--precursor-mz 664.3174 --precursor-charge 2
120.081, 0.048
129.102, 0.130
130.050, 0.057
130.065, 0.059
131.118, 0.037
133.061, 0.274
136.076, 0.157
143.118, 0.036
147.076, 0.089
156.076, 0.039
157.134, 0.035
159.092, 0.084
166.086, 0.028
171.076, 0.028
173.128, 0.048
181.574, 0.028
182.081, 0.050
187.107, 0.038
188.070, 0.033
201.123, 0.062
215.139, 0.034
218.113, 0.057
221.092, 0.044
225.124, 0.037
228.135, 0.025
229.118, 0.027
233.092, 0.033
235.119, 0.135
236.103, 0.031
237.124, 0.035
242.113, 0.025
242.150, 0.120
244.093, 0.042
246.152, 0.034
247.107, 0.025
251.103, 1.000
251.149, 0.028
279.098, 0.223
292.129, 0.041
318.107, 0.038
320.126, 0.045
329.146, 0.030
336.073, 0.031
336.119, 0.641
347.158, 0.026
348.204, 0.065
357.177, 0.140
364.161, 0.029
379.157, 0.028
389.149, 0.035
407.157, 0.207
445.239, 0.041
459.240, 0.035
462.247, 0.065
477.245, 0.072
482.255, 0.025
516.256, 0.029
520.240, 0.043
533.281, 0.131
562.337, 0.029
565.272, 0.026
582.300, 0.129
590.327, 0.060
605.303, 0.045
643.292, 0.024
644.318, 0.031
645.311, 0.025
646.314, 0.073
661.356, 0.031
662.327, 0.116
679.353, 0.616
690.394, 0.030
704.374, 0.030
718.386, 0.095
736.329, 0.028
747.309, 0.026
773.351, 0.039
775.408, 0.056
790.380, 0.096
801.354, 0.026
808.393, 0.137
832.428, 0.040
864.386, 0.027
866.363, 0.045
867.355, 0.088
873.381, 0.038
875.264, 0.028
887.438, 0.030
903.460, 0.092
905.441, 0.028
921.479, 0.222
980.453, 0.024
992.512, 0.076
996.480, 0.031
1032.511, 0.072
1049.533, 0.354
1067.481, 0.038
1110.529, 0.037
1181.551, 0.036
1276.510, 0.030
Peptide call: DYGALEPHINAQ (prob. 0.99)
Modified residues: none
Chemical formula: C58H86N16O20
Calculated mass: 1326.6204 Da
Precursor error: -0.1 ppm
Matched intensity: 66%
Bonds covered: 10 of 11
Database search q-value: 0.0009
Protein: Superoxide dismutase [Mn], mitochondrial (SOD2, P04179)
Measured neutral mass: 1326.620 Da
Termini: one end was not made by the enzyme
Order not shown by the fragments: D1-Y2
Assigned peaks: y1 +Q 147.076 | y2 +A 218.113 | y4 +IN 445.239 | y5 +H 582.300 | y6 +P 679.353 | y7 +E 808.393 | y8 +L 921.479 | y9 +A 992.512 | y10 +G 1049.533 | b2 +DY 279.098 | b3 +G 336.119 | b4 +A 407.157 | b5 +L 520.240 | b9 996.480 | b10 +N 1110.529 | b11 +A 1181.551 | y1-NH3 130.050 | y5-NH3 565.272 | y6-NH3 662.327 | y7-H2O 790.380 | y8-H2O 903.460 | y10-NH3 1032.511 | b3-H2O 318.107 | b4-H2O 389.149 | a2 251.103 | YG internal 221.092 | IN internal 228.135 | PH internal 235.119 | GAL internal 242.150 | HI internal 251.149 | YGA internal 292.129 | PHI internal 348.204 | EPH internal 364.161 | PHIN internal 462.247 | LEPH internal 477.245 | PHINA internal 533.281 | imm(Y) 136.076

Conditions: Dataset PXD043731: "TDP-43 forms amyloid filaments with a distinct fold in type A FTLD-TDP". The biological material was derived from Homo sapiens. The study determines cryo-EM structures of assembled TDP-43 filaments from prefrontal cortex of individuals with type A FTLD-TDP. Mass spectrometry of the sarkosyl-insoluble, pronase-treated filament fraction was used to identify post-translational modifications of assembled TDP-43. The two runs are STAGE-tip fractions of chymotryptic digests; there is no control group. Digest: chymotrypsin. Instrument: Orbitrap Eclipse (fragmentation by HCD).